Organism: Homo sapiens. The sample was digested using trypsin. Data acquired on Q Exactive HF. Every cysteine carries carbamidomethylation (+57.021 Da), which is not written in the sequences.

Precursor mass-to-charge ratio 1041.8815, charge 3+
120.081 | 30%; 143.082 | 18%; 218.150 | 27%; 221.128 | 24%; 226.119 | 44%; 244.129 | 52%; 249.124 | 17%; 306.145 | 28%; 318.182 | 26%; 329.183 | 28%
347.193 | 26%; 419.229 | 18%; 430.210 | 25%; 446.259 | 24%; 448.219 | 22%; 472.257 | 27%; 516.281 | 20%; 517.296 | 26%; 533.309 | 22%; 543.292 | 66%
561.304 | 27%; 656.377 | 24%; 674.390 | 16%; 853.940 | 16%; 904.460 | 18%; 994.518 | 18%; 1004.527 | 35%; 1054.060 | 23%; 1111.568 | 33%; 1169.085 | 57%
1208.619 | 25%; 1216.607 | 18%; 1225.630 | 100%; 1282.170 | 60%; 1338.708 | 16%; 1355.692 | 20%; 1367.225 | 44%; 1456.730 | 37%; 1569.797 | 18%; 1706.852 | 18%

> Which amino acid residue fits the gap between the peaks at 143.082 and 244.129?
Here the gap is 101.047, a match for threonine (T) with its residue mass of 101.048.

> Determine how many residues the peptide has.
Peptide length = 29 residues.

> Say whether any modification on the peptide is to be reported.
No, none to report.

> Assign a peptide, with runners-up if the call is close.
AATFGLILDDVSLTHLTFGKEFTEAVEAK, secure, 99%

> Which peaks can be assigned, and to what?
218.150,y2
347.193,y3
446.259,y4
517.296,y5
1208.619,y11
1355.692,y12
1456.730,y13
1569.797,y14
1706.852,y15
853.940,y15(2+)
904.460,y16(2+)
1004.527,y18(2+)
1054.060,y19(2+)
1111.568,y20(2+)
1169.085,y21(2+)
1225.630,y22(2+)
1282.170,y23(2+)
1338.708,y24(2+)
1367.225,y25(2+)
994.518,y27(3+)
143.082,b2
244.129,b3
448.219,b5
561.304,b6
674.390,b7
329.183,y3-H2O
1216.607,y22-H2O(2+)
226.119,b3-H2O
430.210,b5-H2O
543.292,b6-H2O
656.377,b7-H2O
533.309,a6
221.128,internal-TF-CO
249.124,internal-TF
306.145,internal-TFG
318.182,internal-FGL
419.229,internal-TFGL
120.081,imm. F